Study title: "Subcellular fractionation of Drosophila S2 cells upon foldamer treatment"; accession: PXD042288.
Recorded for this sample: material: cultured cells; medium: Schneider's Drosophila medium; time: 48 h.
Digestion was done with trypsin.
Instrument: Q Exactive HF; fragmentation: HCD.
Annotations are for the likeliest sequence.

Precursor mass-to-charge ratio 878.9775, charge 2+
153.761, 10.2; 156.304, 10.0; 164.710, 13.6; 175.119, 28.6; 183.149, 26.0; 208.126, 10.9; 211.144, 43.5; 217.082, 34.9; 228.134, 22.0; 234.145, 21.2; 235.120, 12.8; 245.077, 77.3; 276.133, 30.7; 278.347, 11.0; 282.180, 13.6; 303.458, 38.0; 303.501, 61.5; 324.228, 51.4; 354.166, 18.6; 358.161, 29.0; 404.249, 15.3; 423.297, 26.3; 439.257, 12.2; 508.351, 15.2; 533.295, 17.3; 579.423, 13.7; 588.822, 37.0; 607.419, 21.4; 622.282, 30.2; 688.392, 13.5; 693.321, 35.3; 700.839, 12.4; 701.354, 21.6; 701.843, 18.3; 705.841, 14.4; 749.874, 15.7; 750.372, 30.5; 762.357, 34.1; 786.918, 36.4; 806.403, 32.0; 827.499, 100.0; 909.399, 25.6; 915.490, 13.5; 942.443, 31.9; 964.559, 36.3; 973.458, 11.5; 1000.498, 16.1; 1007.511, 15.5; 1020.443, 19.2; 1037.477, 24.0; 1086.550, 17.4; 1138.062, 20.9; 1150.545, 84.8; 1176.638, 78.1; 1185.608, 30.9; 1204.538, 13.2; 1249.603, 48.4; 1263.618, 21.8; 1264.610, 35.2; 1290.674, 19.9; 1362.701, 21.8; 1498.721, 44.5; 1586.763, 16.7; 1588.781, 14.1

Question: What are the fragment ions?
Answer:
234.145,y2
404.249,y4
533.295,y5
762.357,y8
909.399,y9
1037.477,y10
1150.545,y11
1249.603,y12
1362.701,y13
786.918,y15(2+)
282.180,b3
508.351,b5
607.419,b6
973.458,y10-CH4SO
1020.443,y10-NH3
1086.550,y11-CH4SO
1185.608,y12-CH4SO
579.423,a6
324.228,internal PLL
423.297,internal PLLV

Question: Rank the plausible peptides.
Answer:
  LAPLLVLQM[+15.9949]GGDEGISK: high, 99%
Likely co-fragmented peptide: DEIFQVQWSPHNETILASSGTDR (3+, m/z 877.42): y1 175.119, b2 245.077, b3 358.161, y6 622.282, y7 693.321, y8 806.403, y12 1263.618